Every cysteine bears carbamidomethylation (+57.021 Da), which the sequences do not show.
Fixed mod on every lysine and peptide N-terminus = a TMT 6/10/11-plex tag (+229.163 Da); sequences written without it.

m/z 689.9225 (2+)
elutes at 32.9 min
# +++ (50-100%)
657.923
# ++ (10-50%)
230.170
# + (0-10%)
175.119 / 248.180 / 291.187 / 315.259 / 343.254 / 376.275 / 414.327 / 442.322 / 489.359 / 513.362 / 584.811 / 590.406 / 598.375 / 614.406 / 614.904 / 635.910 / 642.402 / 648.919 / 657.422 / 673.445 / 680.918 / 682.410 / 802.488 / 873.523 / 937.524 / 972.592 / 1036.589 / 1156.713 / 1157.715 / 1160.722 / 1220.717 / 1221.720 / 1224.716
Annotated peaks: 376.275: y1 +K, 489.359: y2 +L, 590.406: y3 +T, 937.524: y6 +AEM[Oxidation], 1036.589: y7 +V, 343.254: b1 +L, 442.322: b2 +V, 513.362: b3 +A, 642.402: b4 +E, 673.445: y4-CH4SO, 802.488: y5-CH4SO, 873.523: y6-CH4SO, 972.592: y7-CH4SO, 315.259: a1, 414.327: a2, 614.406: a4, 657.923: precursor-CH4SO++, 680.918: precursor-H2O++, 230.170: whole tag
Peptide call: LVAEM[Oxidation]TLK [near certain]
Formula: C56[13C]8H113N11[15N]2O17S
Calculated mass: 1377.8307 Da
Precursor mass error: -0.2 ppm
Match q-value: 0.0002
Residues the ladder does not order: none

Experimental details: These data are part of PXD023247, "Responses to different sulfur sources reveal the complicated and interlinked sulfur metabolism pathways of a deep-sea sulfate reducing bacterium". Taxon: Oceanidesulfovibrio marinus. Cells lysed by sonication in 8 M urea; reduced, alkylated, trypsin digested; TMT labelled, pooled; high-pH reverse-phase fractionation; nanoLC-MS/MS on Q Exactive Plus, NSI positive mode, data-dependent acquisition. Recorded for this sample: run type: fraction series; strain: CS1; material: cells. The digestion used trypsin. MS/MS on Q Exactive Plus, fragmentation by HCD.